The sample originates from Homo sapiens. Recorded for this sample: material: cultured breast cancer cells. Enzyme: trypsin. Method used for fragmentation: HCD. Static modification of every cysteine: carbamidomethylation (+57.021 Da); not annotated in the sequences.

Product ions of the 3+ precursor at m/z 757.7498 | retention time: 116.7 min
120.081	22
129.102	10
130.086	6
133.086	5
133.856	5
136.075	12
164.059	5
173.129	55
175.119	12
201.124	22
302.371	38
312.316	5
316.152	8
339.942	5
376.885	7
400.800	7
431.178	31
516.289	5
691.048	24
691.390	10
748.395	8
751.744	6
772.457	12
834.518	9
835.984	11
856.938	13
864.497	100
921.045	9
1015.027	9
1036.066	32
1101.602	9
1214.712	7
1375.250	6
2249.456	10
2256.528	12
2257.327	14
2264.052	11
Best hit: SIDDIGGALSKLSELHAYILR - probable, 90%
Modifications: none
Molecular formula: C101H167N27O32
Mass error: +0.2 ppm
Explained intensity: 60%
From protein: Hemoglobin subunit zeta (HBZ, P02008)
Order not fixed by the main ion series: S1-I2, G7-L12, S13-L15, H16-L20
Matched peaks:
- 136.075: Imm-Y
- 173.129: a2
- 175.119: y1
- 201.124: b2
- 316.152: b3
- 431.178: b4
- 691.048: y19³⁺
- 751.744: p-H2O³⁺
- 772.457: y6
- 835.984: y15²⁺
- 864.497: y16²⁺
- 921.045: y17²⁺
- 1036.066: y19²⁺
- 1101.602: y9